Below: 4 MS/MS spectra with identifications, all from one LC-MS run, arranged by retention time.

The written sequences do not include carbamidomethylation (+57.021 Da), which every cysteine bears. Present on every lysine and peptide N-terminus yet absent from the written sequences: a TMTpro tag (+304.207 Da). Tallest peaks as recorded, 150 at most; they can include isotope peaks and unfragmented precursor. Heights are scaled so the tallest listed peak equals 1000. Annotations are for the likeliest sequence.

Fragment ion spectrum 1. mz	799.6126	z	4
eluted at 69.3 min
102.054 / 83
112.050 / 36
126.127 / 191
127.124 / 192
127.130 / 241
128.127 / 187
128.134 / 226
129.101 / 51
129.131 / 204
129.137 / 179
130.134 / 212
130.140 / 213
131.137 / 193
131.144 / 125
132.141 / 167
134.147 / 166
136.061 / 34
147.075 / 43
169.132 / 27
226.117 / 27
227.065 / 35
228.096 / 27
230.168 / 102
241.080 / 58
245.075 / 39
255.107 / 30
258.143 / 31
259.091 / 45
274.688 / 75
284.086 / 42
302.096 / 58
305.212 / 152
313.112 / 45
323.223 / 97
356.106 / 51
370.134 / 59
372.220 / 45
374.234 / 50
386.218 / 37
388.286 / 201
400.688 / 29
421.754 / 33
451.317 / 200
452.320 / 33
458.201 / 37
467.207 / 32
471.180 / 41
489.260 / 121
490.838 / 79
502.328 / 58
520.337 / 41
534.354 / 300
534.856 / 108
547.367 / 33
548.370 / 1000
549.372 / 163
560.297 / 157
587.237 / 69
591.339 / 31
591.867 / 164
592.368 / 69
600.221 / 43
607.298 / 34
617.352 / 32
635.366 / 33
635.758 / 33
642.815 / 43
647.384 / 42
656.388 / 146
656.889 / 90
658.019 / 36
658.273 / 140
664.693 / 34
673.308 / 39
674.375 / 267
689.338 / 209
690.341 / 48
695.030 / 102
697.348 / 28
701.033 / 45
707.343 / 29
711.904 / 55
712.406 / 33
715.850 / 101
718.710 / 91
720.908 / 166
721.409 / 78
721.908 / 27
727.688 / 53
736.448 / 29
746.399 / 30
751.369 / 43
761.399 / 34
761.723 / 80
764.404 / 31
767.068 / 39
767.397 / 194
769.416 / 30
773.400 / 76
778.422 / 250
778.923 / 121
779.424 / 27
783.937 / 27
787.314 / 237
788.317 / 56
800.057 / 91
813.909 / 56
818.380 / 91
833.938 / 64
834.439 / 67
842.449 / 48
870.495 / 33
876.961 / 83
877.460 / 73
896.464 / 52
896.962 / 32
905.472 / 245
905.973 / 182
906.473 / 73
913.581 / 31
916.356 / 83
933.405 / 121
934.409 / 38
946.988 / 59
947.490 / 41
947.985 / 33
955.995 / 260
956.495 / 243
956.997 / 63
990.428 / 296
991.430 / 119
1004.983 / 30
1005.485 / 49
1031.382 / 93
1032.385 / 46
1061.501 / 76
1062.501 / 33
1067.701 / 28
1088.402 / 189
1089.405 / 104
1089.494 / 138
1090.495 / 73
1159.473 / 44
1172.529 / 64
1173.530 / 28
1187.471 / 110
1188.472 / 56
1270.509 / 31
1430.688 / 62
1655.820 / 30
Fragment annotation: 451.32 (y1) | 548.37 (y2) | 274.69 (y2(2+)) | 490.84 (y3(2+)) | 1067.70 (y4) | 534.35 (y4(2+)) | 591.87 (y5(2+)) | 656.39 (y6(2+)) | 720.91 (y7(2+)) | 778.42 (y8(2+)) | 842.45 (y9(2+)) | 1004.98 (y12(2+)) | 587.24 (b2) | 658.27 (b3) | 787.31 (b4) | 916.36 (b5) | 1031.38 (b6) | 1088.40 (b7) | 1187.47 (b8) | 647.38 (y6-18(2+)) | 711.90 (y7-18(2+)) | 769.42 (y8-18(2+)) | 833.94 (y9-17(2+)) | 876.96 (y10-98(2+)) | 905.47 (y11-98(2+)) | 956.00 (y12-98(2+)) | 489.26 (b2-98) | 560.30 (b3-98) | 689.34 (b4-98) | 818.38 (b5-98) | 933.41 (b6-98) | 990.43 (b7-98) | 1089.49 (b8-98) | 1270.51 (b9-18) | 1159.47 (a8) | 227.07 (internal ED-18) | 241.08 (internal EE-18) | 245.08 (internal ED) | 258.14 (internal GVT) | 259.09 (internal EE) | 284.09 (internal EDG-18) | 302.10 (internal EDG) | 502.33 (internal SK-18) | 520.34 (internal SK) | 617.35 (internal DSK-18) | 635.37 (internal DSK) | 764.40 (internal EDSK) | 102.05 (immonium E) | 305.21 (cleaved tag) | 126.13 (reporter) | 127.12 (reporter) | 127.13 (reporter) | 128.13 (reporter) | 128.13 (reporter) | 129.13 (reporter) | 129.14 (reporter) | 130.13 (reporter) | 130.14 (reporter) | 131.14 (reporter) | 131.14 (reporter) | 132.14 (reporter) | 134.15 (reporter) | 452.32 (y1 13C) | 534.86 (y4(2+) 13C) | 549.37 (y2 13C) | 592.37 (y5(2+) 13C) | 656.89 (y6(2+) 13C) | 690.34 (b4-98 13C) | 712.41 (y7-18(2+) 13C) | 721.41 (y7(2+) 13C) | 721.91 (y7(2+) 13C2) | 778.92 (y8(2+) 13C) | 779.42 (y8(2+) 13C2) | 788.32 (b4 13C) | 834.44 (y9-17(2+) 13C) | 877.46 (y10-98(2+) 13C) | 905.97 (y11-98(2+) 13C) | 906.47 (y11-98(2+) 13C2) | 934.41 (b6-98 13C) | 956.50 (y12-98(2+) 13C) | 957.00 (y12-98(2+) 13C2) | 991.43 (b7-98 13C) | 1005.49 (y12(2+) 13C) | 1032.39 (b6 13C) | 1089.41 (b7 13C) | 1090.50 (b8-98 13C) | 1188.47 (b8 13C)
Best hit: S(ph)DAEEDGVTGS(ph)QDEEDSKPK (very likely)
Modified residues: phosphorylation on S1 and phosphorylation on S11
Chemical formula: C107[13C]21H208N26[15N]6O57P2
Backbone bonds with an ion: 16 of 19
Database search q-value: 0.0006

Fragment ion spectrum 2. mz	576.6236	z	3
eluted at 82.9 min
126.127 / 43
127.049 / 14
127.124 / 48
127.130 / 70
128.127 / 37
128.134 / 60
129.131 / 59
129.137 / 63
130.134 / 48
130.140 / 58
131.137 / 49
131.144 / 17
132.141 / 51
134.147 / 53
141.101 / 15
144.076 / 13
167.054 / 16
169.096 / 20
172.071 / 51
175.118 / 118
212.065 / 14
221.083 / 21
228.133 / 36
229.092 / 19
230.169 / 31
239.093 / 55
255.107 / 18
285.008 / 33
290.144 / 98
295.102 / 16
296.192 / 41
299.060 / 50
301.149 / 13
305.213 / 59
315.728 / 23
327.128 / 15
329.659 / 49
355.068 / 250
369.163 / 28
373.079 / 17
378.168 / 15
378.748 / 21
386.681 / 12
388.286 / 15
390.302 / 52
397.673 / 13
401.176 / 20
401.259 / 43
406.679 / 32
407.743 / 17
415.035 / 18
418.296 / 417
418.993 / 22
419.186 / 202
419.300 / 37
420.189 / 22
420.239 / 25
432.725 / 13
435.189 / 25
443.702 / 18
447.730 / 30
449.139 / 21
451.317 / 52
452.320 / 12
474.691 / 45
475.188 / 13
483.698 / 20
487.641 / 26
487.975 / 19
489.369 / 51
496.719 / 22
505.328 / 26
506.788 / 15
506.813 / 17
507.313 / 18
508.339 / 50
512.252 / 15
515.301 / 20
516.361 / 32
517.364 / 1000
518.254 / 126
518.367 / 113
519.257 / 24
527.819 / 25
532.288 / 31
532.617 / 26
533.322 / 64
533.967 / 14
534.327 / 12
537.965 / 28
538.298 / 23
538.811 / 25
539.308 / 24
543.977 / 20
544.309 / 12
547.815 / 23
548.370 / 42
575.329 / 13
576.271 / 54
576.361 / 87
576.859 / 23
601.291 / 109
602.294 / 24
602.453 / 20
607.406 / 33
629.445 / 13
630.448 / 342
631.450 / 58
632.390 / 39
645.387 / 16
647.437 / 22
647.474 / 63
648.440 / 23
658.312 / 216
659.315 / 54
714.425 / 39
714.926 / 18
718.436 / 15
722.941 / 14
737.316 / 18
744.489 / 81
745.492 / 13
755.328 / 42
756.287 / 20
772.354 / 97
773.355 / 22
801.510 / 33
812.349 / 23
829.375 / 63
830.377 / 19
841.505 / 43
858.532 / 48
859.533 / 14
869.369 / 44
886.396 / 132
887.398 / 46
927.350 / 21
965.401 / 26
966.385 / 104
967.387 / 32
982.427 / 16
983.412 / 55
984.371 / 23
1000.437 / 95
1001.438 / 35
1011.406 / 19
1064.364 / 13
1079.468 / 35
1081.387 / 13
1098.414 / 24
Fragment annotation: 175.12 (y1) | 290.14 (y2) | 419.19 (y3) | 518.25 (y4) | 756.29 (y6) | 927.35 (y8) | 984.37 (y9) | 1098.41 (y10) | 418.30 (b1) | 517.36 (b2) | 630.45 (b3) | 744.49 (b4) | 801.51 (b5) | 858.53 (b6) | 401.18 (y3-18) | 601.29 (y5-98) | 301.15 (y5-98(2+)) | 658.31 (y6-98) | 329.66 (y6-98(2+)) | 772.35 (y7-98) | 386.68 (y7-98(2+)) | 829.38 (y8-98) | 886.40 (y9-98) | 443.70 (y9-98(2+)) | 1000.44 (y10-98) | 1081.39 (y10-17) | 841.51 (b6-17) | 390.30 (a1) | 489.37 (a2) | 602.45 (a3) | 144.08 (internal NG-28) | 172.07 (internal NG) | 228.13 (internal IN) | 229.09 (internal NGG) | 305.21 (cleaved tag) | 126.13 (reporter) | 127.12 (reporter) | 127.13 (reporter) | 128.13 (reporter) | 128.13 (reporter) | 129.13 (reporter) | 129.14 (reporter) | 130.13 (reporter) | 130.14 (reporter) | 131.14 (reporter) | 131.14 (reporter) | 132.14 (reporter) | 134.15 (reporter) | 419.30 (b1 13C) | 420.19 (y3 13C) | 518.37 (b2 13C) | 519.26 (y4 13C) | 602.29 (y5-98 13C) | 631.45 (b3 13C) | 659.32 (y6-98 13C) | 745.49 (b4 13C) | 773.36 (y7-98 13C) | 830.38 (y8-98 13C) | 859.53 (b6 13C) | 887.40 (y9-98 13C) | 1001.44 (y10-98 13C)
Best hit: LVINGGNGT(ph)VEDR (near certain)
Modified residues: phosphorylation on T9
Chemical formula: C63[13C]7H120N19[15N]2O27P
Backbone bonds with an ion: 11 of 12
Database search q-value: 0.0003

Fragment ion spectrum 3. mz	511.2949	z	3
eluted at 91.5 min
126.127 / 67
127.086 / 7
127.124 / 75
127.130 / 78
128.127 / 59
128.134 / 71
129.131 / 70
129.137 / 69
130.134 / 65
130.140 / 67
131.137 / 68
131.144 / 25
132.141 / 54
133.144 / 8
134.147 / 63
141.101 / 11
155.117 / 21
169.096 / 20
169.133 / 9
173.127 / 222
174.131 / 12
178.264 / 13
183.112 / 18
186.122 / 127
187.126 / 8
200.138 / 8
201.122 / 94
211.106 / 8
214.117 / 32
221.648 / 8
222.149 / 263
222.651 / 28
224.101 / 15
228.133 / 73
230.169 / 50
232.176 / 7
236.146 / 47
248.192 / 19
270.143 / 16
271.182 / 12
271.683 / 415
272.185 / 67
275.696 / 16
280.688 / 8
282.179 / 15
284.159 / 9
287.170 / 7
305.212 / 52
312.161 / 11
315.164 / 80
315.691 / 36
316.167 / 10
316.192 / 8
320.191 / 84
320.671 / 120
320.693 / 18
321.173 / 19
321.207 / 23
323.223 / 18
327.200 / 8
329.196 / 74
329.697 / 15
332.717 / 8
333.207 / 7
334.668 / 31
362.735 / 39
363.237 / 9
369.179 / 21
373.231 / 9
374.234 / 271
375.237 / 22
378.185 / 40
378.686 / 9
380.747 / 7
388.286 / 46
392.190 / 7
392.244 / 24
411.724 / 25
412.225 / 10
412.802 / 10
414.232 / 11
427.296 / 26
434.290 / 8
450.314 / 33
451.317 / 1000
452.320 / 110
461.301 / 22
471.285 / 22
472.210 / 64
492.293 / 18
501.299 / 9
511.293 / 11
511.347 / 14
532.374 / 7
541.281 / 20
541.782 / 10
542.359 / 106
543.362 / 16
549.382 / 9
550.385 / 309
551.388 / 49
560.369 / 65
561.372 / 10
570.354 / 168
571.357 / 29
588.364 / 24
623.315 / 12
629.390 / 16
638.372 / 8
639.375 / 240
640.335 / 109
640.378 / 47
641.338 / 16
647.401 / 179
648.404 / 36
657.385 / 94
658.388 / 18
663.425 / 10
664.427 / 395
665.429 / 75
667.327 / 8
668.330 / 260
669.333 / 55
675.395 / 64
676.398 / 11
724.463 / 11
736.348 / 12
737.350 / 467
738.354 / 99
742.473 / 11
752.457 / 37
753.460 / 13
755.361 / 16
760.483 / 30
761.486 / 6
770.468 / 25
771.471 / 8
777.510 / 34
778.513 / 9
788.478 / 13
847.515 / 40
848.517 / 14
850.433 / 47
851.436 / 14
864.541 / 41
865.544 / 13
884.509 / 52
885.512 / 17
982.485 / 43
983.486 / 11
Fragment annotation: 451.32 (y1) | 550.39 (y2) | 275.70 (y2(2+)) | 664.43 (y3) | 332.72 (y3(2+)) | 777.51 (y4) | 864.54 (y5) | 472.21 (b1) | 668.33 (b3) | 755.36 (b4) | 982.49 (b6) | 434.29 (y1-17) | 532.37 (y2-18) | 647.40 (y3-17) | 760.48 (y4-17) | 380.75 (y4-17(2+)) | 847.52 (y5-17) | 471.29 (b2-98) | 570.35 (b3-98) | 657.39 (b4-98) | 737.35 (b4-18) | 770.47 (b5-98) | 850.43 (b5-18) | 884.51 (b6-98) | 640.34 (a3) | 511.29 (precursor(3+)) | 173.13 (internal SI-28) | 183.11 (internal SI-18) | 186.12 (internal NV-28) | 200.14 (internal IN-28) | 201.12 (internal SI) | 214.12 (internal NV) | 228.13 (internal IN) | 284.16 (internal PVS) | 315.16 (internal SIN) | 327.20 (internal INV) | 414.23 (internal VSIN) | 305.21 (cleaved tag) | 126.13 (reporter) | 127.12 (reporter) | 127.13 (reporter) | 128.13 (reporter) | 128.13 (reporter) | 129.13 (reporter) | 129.14 (reporter) | 130.13 (reporter) | 130.14 (reporter) | 131.14 (reporter) | 131.14 (reporter) | 132.14 (reporter) | 133.14 (reporter) | 134.15 (reporter) | 174.13 (internal SI-28 13C) | 187.13 (internal NV-28 13C) | 316.17 (internal SIN 13C) | 452.32 (y1 13C) | 551.39 (y2 13C) | 571.36 (b3-98 13C) | 641.34 (a3 13C) | 648.40 (y3-17 13C) | 658.39 (b4-98 13C) | 665.43 (y3 13C) | 669.33 (b3 13C) | 738.35 (b4-18 13C) | 761.49 (y4-17 13C) | 771.47 (b5-98 13C) | 778.51 (y4 13C) | 848.52 (y5-17 13C) | 851.44 (b5-18 13C) | 865.54 (y5 13C) | 885.51 (b6-98 13C) | 983.49 (b6 13C)
Best hit: S(ph)PVSINVK (near certain)
Modified residues: phosphorylation on S1
Chemical formula: C53[13C]14H117N12[15N]4O21P
Backbone bonds with an ion: 6 of 7
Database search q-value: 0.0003

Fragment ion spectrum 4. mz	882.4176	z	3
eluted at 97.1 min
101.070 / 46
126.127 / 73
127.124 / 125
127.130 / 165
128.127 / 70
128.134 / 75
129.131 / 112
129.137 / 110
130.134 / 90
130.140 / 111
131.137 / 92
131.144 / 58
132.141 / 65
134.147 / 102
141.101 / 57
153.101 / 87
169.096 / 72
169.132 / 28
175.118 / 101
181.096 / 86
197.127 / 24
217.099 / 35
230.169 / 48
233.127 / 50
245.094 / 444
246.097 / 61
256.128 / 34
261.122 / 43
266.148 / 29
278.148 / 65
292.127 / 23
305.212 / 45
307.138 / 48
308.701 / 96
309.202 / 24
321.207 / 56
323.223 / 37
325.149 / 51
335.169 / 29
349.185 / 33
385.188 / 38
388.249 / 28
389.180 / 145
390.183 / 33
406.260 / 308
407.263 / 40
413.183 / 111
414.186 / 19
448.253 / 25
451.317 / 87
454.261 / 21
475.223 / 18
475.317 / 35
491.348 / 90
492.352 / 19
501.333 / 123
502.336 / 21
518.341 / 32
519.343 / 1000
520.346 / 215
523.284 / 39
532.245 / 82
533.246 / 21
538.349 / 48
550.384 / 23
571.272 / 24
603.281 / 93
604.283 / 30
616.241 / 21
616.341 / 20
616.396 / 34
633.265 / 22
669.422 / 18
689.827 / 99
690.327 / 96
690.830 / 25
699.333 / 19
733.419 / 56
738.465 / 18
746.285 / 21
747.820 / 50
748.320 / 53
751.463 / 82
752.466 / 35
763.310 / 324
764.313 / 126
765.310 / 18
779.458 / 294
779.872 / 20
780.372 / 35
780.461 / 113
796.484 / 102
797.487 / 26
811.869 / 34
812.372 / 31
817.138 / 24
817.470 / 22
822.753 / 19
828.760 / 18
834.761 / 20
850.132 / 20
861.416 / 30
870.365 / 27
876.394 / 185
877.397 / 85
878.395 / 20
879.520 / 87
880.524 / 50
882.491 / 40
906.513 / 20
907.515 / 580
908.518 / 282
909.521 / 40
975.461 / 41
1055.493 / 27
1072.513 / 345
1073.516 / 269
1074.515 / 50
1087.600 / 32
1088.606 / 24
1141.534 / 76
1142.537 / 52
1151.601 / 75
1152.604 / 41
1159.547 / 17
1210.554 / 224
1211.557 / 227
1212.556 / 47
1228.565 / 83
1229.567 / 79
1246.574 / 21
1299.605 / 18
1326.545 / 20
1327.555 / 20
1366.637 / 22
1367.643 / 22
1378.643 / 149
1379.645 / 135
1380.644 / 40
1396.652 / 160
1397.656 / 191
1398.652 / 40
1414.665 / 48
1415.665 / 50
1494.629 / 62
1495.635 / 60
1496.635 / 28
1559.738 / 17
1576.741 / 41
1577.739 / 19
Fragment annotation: 175.12 (y1) | 475.22 (y4) | 532.25 (y5) | 603.28 (y6) | 763.31 (y7) | 876.39 (y8) | 975.46 (y9) | 1072.51 (y10) | 1326.55 (y12) | 1494.63 (y14) | 747.82 (y14(2+)) | 406.26 (b1) | 519.34 (b2) | 616.40 (b3) | 779.46 (b4) | 907.52 (b5) | 1151.60 (b7) | 746.29 (y7-17) | 1055.49 (y10-17) | 1141.53 (y11-98) | 571.27 (y11-98(2+)) | 1228.57 (y12-98) | 1299.61 (y13-98) | 1396.65 (y14-98) | 501.33 (b2-18) | 1087.60 (b7-64) | 491.35 (a2) | 751.46 (a4) | 879.52 (a5) | 141.10 (internal PA-28) | 169.10 (internal PA) | 169.13 (internal PV-28) | 197.13 (internal PV) | 217.10 (internal PM(ox)-28) | 233.13 (internal PY-28) | 245.09 (internal PM(ox)) | 256.13 (internal PAS) | 261.12 (internal PY) | 292.13 (internal YQ) | 389.18 (internal PYQ) | 413.18 (internal PM(ox)PA) | 633.27 (internal PYQPM(ox)) | 101.07 (immonium Q) | 305.21 (cleaved tag) | 126.13 (reporter) | 127.12 (reporter) | 127.13 (reporter) | 128.13 (reporter) | 128.13 (reporter) | 129.13 (reporter) | 129.14 (reporter) | 130.13 (reporter) | 130.14 (reporter) | 131.14 (reporter) | 131.14 (reporter) | 132.14 (reporter) | 134.15 (reporter) | 246.10 (internal PM(ox) 13C) | 390.18 (internal PYQ 13C) | 407.26 (b1 13C) | 414.19 (internal PM(ox)PA 13C) | 492.35 (a2 13C) | 502.34 (b2-18 13C) | 520.35 (b2 13C) | 533.25 (y5 13C) | 604.28 (y6 13C) | 748.32 (y14(2+) 13C) | 752.47 (a4 13C) | 764.31 (y7 13C) | 765.31 (y7 13C2) | 780.46 (b4 13C) | 877.40 (y8 13C) | 878.40 (y8 13C2) | 880.52 (a5 13C) | 908.52 (b5 13C) | 909.52 (b5 13C2) | 1073.52 (y10 13C) | 1074.52 (y10 13C2) | 1088.61 (b7-64 13C) | 1142.54 (y11-98 13C) | 1152.60 (b7 13C) | 1229.57 (y12-98 13C) | 1327.56 (y12 13C) | 1397.66 (y14-98 13C) | 1398.65 (y14-98 13C2) | 1495.64 (y14 13C) | 1496.64 (y14 13C2)
Best hit: TIPYQPM(ox)PASS(ph)PVICAGGQDR (very likely); or TIPYQPM(ox)PAS(ph)SPVICAGGQDR (long shot)
The fragments leave the site open.
Modified residues: oxidation on M7 and phosphorylation on S11
Chemical formula: C104[13C]7H179N28[15N]2O38PS2
Backbone bonds with an ion: 15 of 20
Peptide ends: one end was not made by the enzyme

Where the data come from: The sample was digested using trypsin. Ion dissociation was performed by HCD.